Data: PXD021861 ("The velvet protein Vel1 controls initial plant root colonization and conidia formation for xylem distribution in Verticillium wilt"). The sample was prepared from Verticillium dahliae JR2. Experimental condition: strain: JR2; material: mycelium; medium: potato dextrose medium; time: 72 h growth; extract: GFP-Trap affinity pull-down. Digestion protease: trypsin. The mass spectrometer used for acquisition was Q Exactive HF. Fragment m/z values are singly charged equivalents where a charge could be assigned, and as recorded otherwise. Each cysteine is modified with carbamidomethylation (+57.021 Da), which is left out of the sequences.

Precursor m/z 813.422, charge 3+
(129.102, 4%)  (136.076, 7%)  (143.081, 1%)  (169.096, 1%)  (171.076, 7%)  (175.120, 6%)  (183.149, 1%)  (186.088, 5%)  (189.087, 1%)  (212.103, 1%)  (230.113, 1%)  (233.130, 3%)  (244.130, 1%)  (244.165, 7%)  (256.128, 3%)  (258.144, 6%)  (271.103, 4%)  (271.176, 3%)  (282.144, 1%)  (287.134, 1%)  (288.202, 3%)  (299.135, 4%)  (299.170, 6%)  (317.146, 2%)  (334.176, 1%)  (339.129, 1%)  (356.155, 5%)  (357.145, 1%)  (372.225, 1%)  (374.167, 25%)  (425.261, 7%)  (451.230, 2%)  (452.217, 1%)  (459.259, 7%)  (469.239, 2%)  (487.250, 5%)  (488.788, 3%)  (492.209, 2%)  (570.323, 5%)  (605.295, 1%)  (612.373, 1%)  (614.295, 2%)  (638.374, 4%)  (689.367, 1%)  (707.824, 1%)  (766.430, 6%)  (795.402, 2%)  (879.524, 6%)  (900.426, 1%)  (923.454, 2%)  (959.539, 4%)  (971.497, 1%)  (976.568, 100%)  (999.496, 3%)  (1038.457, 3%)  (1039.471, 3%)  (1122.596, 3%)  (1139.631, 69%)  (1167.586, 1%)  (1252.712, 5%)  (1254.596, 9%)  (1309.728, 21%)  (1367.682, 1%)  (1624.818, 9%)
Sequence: RPQFNEQVHYDTTPLPASIPK - 90%
Formula: C110H168N30O33; Calculated monoisotopic mass: 2437.2390 Da; Bonds covered: 6 of 20; Taxon: Verticillium dahliae; Precursor neutral mass: 2437.244 Da; Order not shown by the fragments: R1-Q7, H9-Y10, T12-L15, P16-I19, P20-K21
Peak labels:
(129.102, 4%)[y1-H2O]  (136.076, 7%)[immonium Y]  (143.081, 1%)[none]  (169.096, 1%)[none]  (171.076, 7%)[none]  (175.120, 6%)[none]  (183.149, 1%)[none]  (186.088, 5%)[none]  (189.087, 1%)[none]  (212.103, 1%)[none]  (230.113, 1%)[none]  (233.130, 3%)[none]  (244.130, 1%)[none]  (244.165, 7%)[y2]  (256.128, 3%)[int. PAS]  (258.144, 6%)[none]  (271.103, 4%)[none]  (271.176, 3%)[none]  (282.144, 1%)[none]  (287.134, 1%)[none]  (288.202, 3%)[none]  (299.135, 4%)[none]  (299.170, 6%)[none]  (317.146, 2%)[none]  (334.176, 1%)[none]  (339.129, 1%)[none]  (356.155, 5%)[none]  (357.145, 1%)[none]  (372.225, 1%)[none]  (374.167, 25%)[none]  (425.261, 7%)[none]  (451.230, 2%)[none]  (452.217, 1%)[none]  (459.259, 7%)[none]  (469.239, 2%)[none]  (487.250, 5%)[none]  (488.788, 3%)[none]  (492.209, 2%)[none]  (570.323, 5%)[y11^2]  (605.295, 1%)[none]  (612.373, 1%)[y6]  (614.295, 2%)[none]  (638.374, 4%)[none]  (689.367, 1%)[none]  (707.824, 1%)[b11^2]  (766.430, 6%)[none]  (795.402, 2%)[none]  (879.524, 6%)[none]  (900.426, 1%)[b7]  (923.454, 2%)[none]  (959.539, 4%)[none]  (971.497, 1%)[a8]  (976.568, 100%)[none]  (999.496, 3%)[b8]  (1038.457, 3%)[none]  (1039.471, 3%)[none]  (1122.596, 3%)[y11-NH3]  (1139.631, 69%)[y11]  (1167.586, 1%)[none]  (1252.712, 5%)[none]  (1254.596, 9%)[none]  (1309.728, 21%)[none]  (1367.682, 1%)[none]  (1624.818, 9%)[none]